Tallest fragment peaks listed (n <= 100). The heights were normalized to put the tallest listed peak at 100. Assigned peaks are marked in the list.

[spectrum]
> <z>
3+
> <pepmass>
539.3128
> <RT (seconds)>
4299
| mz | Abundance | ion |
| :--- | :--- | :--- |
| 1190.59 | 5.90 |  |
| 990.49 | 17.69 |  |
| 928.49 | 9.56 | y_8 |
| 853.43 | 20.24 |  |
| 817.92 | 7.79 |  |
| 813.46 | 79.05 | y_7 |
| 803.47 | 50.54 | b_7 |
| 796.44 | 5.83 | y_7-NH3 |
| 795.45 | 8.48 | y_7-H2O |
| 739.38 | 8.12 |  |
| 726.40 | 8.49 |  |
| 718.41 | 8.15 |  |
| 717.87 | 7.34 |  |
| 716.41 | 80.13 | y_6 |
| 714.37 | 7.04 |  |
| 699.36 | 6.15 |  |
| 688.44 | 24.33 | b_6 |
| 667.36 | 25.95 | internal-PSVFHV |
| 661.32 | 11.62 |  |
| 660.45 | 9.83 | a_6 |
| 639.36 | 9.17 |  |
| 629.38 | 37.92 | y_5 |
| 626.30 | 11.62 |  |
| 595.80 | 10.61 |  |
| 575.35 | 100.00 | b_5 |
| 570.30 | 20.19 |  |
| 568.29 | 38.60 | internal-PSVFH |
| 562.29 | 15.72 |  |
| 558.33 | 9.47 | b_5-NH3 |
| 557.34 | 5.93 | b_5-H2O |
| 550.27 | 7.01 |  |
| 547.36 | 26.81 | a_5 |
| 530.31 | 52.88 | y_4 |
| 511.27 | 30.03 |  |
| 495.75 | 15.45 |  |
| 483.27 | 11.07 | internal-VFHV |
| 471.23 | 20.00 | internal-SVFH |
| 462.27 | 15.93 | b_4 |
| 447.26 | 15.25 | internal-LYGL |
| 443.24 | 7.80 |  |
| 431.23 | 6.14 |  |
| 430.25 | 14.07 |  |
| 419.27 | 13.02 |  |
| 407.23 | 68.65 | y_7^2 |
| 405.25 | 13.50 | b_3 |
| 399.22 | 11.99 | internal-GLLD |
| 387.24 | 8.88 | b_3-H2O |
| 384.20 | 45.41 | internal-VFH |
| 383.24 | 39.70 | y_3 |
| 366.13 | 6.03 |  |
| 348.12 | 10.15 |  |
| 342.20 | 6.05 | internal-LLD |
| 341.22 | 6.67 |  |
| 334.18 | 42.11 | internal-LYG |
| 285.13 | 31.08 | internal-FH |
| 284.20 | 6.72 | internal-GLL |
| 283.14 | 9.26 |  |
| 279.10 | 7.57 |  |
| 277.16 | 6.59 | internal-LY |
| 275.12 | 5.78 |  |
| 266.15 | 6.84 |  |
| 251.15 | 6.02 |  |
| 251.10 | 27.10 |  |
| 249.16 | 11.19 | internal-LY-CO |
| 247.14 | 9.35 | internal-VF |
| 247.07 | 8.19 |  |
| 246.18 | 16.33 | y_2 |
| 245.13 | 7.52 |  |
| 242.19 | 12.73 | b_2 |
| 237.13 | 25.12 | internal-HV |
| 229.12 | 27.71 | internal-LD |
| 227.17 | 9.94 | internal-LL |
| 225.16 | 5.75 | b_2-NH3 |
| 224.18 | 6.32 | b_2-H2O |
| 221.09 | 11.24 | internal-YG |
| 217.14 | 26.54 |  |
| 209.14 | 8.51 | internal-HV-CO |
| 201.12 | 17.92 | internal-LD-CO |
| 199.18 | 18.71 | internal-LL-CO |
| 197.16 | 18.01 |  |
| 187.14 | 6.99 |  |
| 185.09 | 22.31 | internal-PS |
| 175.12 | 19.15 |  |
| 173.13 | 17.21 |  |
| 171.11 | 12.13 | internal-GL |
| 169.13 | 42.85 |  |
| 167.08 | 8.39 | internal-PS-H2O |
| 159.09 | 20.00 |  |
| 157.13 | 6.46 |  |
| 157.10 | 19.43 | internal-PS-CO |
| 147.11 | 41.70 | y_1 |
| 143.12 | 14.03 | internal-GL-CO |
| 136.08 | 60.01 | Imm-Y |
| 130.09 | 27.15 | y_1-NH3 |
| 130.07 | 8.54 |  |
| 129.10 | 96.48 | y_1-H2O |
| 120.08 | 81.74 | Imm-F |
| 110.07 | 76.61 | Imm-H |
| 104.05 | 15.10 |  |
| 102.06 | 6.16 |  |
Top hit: KLYGLLDPSVFHVK
P(correct): 0.99
Not ruled out: none in contention
PTMs: none
Formula: C78H122N18O19
Calculated monoisotopic mass: 1614.9134 Da
Mass error: +2.0 ppm
Backbone bonds with an ion: 12 of 13
Source protein: Nucleolar complex protein 4 homolog (NOC4L, Q9BVI4)
Residues: 329-342
Taxon: Homo sapiens
Measured neutral mass: 1614.917 Da

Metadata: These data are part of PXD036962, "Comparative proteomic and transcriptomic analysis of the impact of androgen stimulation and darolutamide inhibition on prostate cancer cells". Biological source: Homo sapiens. Recorded for this sample: strain: VCaP; material: prostate cancer cell line. Digestion was done with trypsin. Setup: Q Exactive Plus, HCD.